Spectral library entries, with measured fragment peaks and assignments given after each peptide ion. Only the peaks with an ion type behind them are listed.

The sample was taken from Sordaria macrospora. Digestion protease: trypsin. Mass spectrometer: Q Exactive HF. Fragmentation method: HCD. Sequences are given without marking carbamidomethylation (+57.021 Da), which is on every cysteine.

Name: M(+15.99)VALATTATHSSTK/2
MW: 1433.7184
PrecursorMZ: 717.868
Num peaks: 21
147.11 40 y1
183.11 116 b2-64
219.12 885 a2
247.11 646 b2
254.15 205 b3-64
256.17 32 internal-ALA
318.15 999 b3
335.19 35 y3
422.23 105 y4
431.24 110 b4
559.29 132 y5
660.33 110 y6
731.37 68 y7
832.41 134 y8
915.45 42 y9-18
933.47 417 y9
986.49 41 y10-18
1004.51 462 y10
1117.59 329 y11
1170.60 39 y12-18
1188.62 366 y12
Posterior probability: 99%